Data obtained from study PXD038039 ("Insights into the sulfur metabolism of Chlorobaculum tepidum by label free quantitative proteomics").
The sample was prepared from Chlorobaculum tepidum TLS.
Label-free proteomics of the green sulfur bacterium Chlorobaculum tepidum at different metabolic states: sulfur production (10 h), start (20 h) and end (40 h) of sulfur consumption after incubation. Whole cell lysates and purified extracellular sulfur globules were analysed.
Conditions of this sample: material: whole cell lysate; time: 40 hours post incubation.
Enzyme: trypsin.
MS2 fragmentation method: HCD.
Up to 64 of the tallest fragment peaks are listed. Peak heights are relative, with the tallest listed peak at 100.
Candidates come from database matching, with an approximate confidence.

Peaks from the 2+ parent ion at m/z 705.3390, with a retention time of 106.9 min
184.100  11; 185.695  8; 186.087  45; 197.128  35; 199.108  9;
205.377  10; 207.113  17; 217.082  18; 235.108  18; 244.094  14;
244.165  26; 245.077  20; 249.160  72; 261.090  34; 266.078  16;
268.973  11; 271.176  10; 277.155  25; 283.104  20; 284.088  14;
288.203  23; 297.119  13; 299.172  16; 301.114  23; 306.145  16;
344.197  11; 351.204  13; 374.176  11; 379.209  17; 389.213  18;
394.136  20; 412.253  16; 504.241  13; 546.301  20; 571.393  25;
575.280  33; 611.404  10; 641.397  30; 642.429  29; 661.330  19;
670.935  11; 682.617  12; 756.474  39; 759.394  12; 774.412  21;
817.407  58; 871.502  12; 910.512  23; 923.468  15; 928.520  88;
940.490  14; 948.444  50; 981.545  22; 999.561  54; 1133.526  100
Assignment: LYGQMIEADVDR, firm, 99%
Modifications: none; Calculated monoisotopic mass: 1408.6657 Da; Precursor error: -1.6 ppm; Share of listed intensity explained: 28%; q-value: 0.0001; From protein: 3-dehydroquinate synthase (aroB, Q8KCK9); Protein positions: 78-89; Species: Chlorobaculum tepidum
Peak labels: 249.160 [a(2)]; 277.155 [b(2)]; 374.176 [internal-MIE]; 389.213 [y(3)]; 504.241 [y(4)]; 575.280 [y(5)]; 817.407 [y(7)]; 948.444 [y(8)]; 1133.526 [y(10)]